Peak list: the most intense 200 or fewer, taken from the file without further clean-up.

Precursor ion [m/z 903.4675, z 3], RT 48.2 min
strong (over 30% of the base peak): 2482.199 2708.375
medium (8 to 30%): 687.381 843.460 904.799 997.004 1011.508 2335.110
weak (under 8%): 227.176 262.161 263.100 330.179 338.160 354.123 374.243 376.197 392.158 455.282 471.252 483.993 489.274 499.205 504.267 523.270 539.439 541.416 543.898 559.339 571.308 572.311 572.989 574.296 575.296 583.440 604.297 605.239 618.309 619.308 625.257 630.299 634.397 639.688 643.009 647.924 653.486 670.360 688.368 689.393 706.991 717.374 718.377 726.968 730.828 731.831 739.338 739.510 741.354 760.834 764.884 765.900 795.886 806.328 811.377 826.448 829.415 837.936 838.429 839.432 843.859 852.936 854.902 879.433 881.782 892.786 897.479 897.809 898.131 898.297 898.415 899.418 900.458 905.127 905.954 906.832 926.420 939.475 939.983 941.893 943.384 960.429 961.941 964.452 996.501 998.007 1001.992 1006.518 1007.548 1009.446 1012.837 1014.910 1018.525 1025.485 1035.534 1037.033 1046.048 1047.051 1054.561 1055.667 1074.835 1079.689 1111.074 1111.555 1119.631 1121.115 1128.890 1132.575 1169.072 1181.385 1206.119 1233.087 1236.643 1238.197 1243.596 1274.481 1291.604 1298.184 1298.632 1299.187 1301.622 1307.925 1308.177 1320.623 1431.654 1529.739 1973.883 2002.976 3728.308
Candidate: ILFDEVNTTFTHGNIYGVIGANGAGK
Certainty: 0.90
Molecular formula: C122H186N32O38
Theoretical neutral mass: 2707.3606 Da
Error: +7.4 ppm
Matched intensity: 55%
Bonds covered: 13 of 25
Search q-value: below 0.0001
Observed mass: 2707.381 Da
Ion assignments: y7 at 574.296 | y8 at 687.381 | y10 at 843.460 | y11 at 1006.518 | y12 at 1119.631 | y16++ at 764.884 | y17++ at 838.429 | y19++ at 939.475 | y20++ at 996.501 | y21++ at 1046.048 | y23 at 2335.110 | y24 at 2482.199 | b2 at 227.176 | b3 at 374.243 | b4 at 489.274 | b5 at 618.309 | b6 at 717.374 | b18++ at 1011.508 | y8-NH3 at 670.360 | y10-NH3 at 826.448 | y17-H2O++ at 829.415 | y21-H2O++ at 1037.033 | y24-NH3++ at 1233.087 | b4-H2O at 471.252 | precursor at 2708.375 | y7 isotope at 575.296 | b5 isotope at 619.308 | b6 isotope at 718.377 | y19++ isotope at 939.983

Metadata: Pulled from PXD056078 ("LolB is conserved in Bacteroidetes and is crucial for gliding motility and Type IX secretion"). The sample was sourced from Flavobacterium johnsoniae. Membranes pelleted by ultracentrifugation, inner membrane solubilized with N-lauroylsarcosine; FASP trypsin digestion; nanoElute2 60 min gradient, C18 25 cm column; timsTOF Pro PASEF; PEAKS label-free quantification. Enzyme used for proteolysis: trypsin. Instrument: timsTOF Pro.